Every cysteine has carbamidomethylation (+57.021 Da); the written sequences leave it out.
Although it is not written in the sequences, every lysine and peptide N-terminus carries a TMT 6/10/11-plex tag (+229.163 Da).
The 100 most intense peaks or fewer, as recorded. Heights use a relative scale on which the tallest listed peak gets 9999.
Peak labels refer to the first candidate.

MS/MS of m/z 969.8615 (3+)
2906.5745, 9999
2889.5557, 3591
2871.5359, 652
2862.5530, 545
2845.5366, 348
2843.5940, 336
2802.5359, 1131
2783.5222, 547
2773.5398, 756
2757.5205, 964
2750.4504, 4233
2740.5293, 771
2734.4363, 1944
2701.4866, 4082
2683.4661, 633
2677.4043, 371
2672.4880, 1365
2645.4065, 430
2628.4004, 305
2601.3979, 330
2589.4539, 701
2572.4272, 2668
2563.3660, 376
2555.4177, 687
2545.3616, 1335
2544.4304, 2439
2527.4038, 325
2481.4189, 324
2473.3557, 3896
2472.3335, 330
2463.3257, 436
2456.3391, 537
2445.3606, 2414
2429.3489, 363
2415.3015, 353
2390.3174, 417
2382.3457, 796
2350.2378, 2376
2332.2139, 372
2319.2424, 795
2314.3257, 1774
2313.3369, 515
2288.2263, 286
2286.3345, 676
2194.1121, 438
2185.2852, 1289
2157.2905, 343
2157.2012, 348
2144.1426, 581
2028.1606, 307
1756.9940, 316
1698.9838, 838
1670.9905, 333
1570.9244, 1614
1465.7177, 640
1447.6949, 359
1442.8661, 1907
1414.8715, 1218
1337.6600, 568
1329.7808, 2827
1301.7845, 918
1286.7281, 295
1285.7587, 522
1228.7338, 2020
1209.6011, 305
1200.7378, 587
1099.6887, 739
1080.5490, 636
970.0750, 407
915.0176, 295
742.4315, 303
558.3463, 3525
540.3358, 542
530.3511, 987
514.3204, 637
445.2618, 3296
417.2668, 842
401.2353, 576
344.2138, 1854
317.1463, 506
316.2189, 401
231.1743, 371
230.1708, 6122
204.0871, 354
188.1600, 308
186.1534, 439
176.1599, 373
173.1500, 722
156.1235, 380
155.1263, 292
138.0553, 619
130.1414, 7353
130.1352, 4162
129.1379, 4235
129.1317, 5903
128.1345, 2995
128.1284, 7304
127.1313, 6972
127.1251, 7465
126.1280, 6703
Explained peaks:
| m/z | ion |
|---|---|
| 126.1280 | reporter ion |
| 127.1251 | reporter ion |
| 127.1313 | reporter ion |
| 128.1284 | reporter ion |
| 128.1345 | reporter ion |
| 129.1317 | reporter ion |
| 129.1379 | reporter ion |
| 130.1352 | reporter ion |
| 130.1414 | reporter ion |
| 230.1708 | intact tag |
| 231.1743 | intact tag M+1 |
| 316.2189 | a1 |
| 317.1463 | y3-H2O |
| 344.2138 | b1 |
| 417.2668 | a2 |
| 445.2618 | b2 |
| 530.3511 | a3 |
| 540.3358 | b3-H2O |
| 558.3463 | b3 |
| 742.4315 | b5 |
| 1080.5490 | y7 |
| 1099.6887 | b6 |
| 1200.7378 | a7 |
| 1209.6011 | y8 |
| 1228.7338 | b7 |
| 1301.7845 | a8 |
| 1329.7808 | b8 |
| 1337.6600 | y9 |
| 1414.8715 | a9 |
| 1442.8661 | b9 |
| 1465.7177 | y10 |
| 1570.9244 | b10 |
| 1670.9905 | a11 |
| 1698.9838 | b11 |
| 2157.2905 | a13 |
| 2185.2852 | b13 |
| 2286.3345 | a14 |
| 2314.3257 | b14 |
| 2332.2139 | y16-H2O |
| 2350.2378 | y16 |
| 2456.3391 | b15-H2O |
| 2463.3257 | y17 |
| 2555.4177 | b16-H2O |
| 2683.4661 | b17-H2O |
| 2701.4866 | b17 |
| 2802.5359 | b18 |
Best hit: NTLPSKETIQQEKECVQTS, confident, 99%
Modified residues: only the fixed ones
Formula: C115[13C]12H214N29[15N]3O42S
Intensity explained: 65%
Bond coverage: 15 of 18
Organism: Homo sapiens
Neutral mass: 2906.563 Da
Residues whose order the peaks leave open: P4-S5, C15-Q17

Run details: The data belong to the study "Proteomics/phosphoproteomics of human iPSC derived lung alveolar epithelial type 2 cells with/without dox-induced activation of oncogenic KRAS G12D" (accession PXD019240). Sample origin: Homo sapiens. Recorded for this sample: strain: iPSC line with NKX2-1 GFP and SFTPC tdTomato reporters; material: iPSC-derived alveolar epithelial type 2 cells; genotype: doxycycline-inducible KRAS G12D in AAVS1; extract: whole proteome; tmt mix: doxycycline vs vehicle. The proteins were cleaved with trypsin. Instrument = Q Exactive HF-X. Where isotope peaks gave a fragment's charge, it was converted to its singly charged m/z.